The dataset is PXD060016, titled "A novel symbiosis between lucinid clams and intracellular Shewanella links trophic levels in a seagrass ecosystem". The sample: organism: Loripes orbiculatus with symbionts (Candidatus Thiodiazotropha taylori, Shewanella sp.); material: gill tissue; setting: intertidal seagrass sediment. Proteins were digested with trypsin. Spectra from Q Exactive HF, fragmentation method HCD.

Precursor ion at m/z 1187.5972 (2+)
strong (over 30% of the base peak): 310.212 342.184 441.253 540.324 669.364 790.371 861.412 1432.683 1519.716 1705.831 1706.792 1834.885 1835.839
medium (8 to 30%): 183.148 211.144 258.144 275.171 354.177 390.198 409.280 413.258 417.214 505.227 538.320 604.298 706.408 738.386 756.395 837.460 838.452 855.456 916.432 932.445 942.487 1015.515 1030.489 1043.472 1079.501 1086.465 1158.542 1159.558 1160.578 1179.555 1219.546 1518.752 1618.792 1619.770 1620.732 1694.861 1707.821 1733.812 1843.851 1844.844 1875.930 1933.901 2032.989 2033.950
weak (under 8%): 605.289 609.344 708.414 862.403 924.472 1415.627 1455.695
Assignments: 275.171 -> y2 +QK; 390.198 -> y3 +D; 505.227 -> y4 +D; 604.298 -> y5 +V; 790.371 -> y6 +W; 861.412 -> y7 +A; 932.445 -> y8 +A; 1079.501 -> y9 +F; 1432.683 -> y12 +PQQ; 1519.716 -> y13 +S; 1618.792 -> y14 +V; 1705.831 -> y15 +S; 1834.885 -> y16 +E; 1933.901 -> y17 +V; 2032.989 -> y18 +V; 342.184 -> b3 +MPI; 441.253 -> b4 +V; 540.324 -> b5 +V; 669.364 -> b6 +E; 756.395 -> b7 +S; 855.456 -> b8 +V; 942.487 -> b9 +S; 258.144 -> y2-NH3; 738.386 -> b7-H2O; 837.460 -> b8-H2O; 924.472 -> b9-H2O; 413.258 -> a4; 183.148 -> int(PI-CO); 211.144 -> int(PI); 310.212 -> int(PIV); 354.177 -> int(PQQ); 409.280 -> int(PIVV); 538.320 -> int(PIVVE)
Top hit: MPIVVESVSPQQFAAWVDDQK
Chance of being right: 99%
Other contenders: nothing close
Mass error: +5.2 ppm; Intensity explained: 69%; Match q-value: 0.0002